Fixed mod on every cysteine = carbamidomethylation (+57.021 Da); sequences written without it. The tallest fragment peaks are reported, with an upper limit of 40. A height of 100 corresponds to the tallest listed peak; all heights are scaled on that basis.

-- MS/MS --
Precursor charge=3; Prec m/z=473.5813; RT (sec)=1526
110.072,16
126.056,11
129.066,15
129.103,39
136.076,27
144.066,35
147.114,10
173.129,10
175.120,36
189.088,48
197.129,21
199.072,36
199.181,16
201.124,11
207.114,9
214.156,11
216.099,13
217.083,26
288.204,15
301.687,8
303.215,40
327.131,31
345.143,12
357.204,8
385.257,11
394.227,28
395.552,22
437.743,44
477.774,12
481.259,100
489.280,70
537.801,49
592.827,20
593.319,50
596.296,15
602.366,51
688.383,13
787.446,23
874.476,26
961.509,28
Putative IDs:
* DTQLSSGQLGEKR (very high)
Molecular formula: C57H99N19O23
Calculated monoisotopic mass: 1417.7161 Da
Intensity explained: 71%
Bonds covered: 9 of 12
Precursor neutral mass: 1417.722 Da
Interpreted peaks:
ion	m/z
y9^2+	481.26
y4	489.28
y5	602.37
y11-17^2+	593.32
y10^2+	537.80
a2	189.09
y8^2+	437.74
y2	303.22
b2-18	199.07
y1	175.12
b3-18	327.13
y7^2+	394.23
y9	961.51
y8	874.48
b2	217.08
y7	787.45
y11-18^2+	592.83
b3	345.14
int. LS	201.12
int. LS-28	173.13
y6-17^2+	357.20
y5^2+	301.69

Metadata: The sample material stems from Homo sapiens. Cleavage enzyme: trypsin. Fragmented using HCD.